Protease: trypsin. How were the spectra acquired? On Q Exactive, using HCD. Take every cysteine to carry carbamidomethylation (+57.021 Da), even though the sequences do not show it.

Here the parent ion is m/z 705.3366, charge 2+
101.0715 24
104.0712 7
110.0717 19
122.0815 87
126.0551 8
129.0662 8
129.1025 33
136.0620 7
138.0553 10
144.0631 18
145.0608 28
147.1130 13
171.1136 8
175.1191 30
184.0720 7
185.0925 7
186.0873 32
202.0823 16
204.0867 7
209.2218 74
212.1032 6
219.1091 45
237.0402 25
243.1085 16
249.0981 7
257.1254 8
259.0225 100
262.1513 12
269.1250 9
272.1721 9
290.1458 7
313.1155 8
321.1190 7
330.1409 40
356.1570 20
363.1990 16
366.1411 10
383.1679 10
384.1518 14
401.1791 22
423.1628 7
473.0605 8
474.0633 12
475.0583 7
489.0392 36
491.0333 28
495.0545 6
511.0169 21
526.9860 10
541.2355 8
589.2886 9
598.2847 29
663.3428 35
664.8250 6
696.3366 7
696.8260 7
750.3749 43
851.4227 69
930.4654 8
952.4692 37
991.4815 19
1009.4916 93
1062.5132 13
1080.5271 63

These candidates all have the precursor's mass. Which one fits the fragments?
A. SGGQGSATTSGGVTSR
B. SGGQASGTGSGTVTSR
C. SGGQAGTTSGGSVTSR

Chosen: C (SGGQAGTTSGGSVTSR). Match counts for b and y ions: 8 for A, 9 for B and 13 for C.

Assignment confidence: 0.99
Annotation: y11 at 1009.4916, y9 at 851.4227, y12 at 1080.5271, y8 at 750.3749, b4 at 330.1409, y10 at 952.4692, y7 at 663.3428, int. GQ at 186.0873, y1 at 175.1191, b2 at 145.0608, imm Q at 101.0715, b5 at 401.1791, y11-H2O at 991.4815, b3 at 202.0823, int. GGQ at 243.1085, y3 at 363.1990, b5-NH3 at 384.1518, y12-H2O at 1062.5132, y2 at 262.1513, b5-H2O at 383.1679, y6-NH3 at 589.2886, int. AG at 129.0662, b7-H2O at 541.2355, int. GQA at 257.1254, b4-NH3 at 313.1155, precursor-H2O++ at 696.3366, precursor-NH3++ at 696.8260, b3-H2O at 184.0720